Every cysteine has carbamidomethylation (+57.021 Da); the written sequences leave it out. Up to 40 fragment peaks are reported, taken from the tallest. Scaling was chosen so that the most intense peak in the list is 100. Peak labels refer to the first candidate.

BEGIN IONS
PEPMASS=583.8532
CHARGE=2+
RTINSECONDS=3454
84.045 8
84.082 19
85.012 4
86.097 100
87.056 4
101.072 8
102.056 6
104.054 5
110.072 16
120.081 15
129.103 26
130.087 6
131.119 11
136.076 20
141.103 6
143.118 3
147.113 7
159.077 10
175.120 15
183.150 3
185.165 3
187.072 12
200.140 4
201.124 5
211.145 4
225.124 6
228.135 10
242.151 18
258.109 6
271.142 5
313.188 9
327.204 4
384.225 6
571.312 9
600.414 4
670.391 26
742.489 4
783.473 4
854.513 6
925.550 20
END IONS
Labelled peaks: y1 175.120, y6 670.391, y7 783.473, y8 854.513, y9 925.550, b2 242.151, b3 313.188, b4 384.225, b2-17 225.124, GE-28 internal 159.077, IP-28 internal 183.150, GE internal 187.072, IP internal 211.145, QAA internal 271.142, imm E-18 84.045, imm L/I 86.097, imm Q 101.072, imm E 102.056
Call: IQAAIPIVGER
Chance of being right: 99%
Modified residues: none
Theoretical neutral mass: 1165.6819 Da
Mass error: +8.5 ppm
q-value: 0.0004
Source protein: ATP synthase subunit delta (atpH, A0A2C9CA50)
Taxon: Kuenenia stuttgartiensis
Residues whose order the peaks leave open: I1-Q2, P6-E10

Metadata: Species in the dataset: Candidatus Kuenenia stuttgartensis and Candidatus Brocadia sapporoensis. Experimental condition: material: enrichment culture biomass. Enzyme used for proteolysis: trypsin. Tandem mass spectra were obtained on Q Exactive by means of HCD fragmentation.